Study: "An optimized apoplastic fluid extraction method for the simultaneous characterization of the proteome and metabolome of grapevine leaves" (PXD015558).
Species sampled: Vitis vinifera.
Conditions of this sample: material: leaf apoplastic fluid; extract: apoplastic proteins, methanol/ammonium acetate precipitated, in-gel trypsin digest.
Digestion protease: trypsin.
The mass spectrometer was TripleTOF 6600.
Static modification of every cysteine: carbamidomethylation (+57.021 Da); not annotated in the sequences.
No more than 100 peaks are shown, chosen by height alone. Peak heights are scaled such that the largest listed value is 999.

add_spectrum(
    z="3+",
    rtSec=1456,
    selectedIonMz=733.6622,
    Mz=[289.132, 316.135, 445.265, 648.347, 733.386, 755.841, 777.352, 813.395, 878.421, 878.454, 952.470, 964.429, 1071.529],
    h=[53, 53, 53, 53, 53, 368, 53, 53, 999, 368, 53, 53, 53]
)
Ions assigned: y_6 = 648.347, y_7 = 777.352, y_8 = 878.421, y_13(2+) = 755.841, y_14(2+) = 813.395, y_17(2+) = 964.429, CK internal = 289.132
Ranking:
* GDVSNTDCKACITESSGEIR	0.90
Formula: C85H143N27O37S2; Monoisotopic mass: 2197.9580 Da; Explained intensity: 72%; Bond coverage: 6 of 19; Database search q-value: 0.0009; Neutral mass: 2197.965 Da; Stretches of unproven order: G1-V3, S4-T6, C8-I12, S15-R20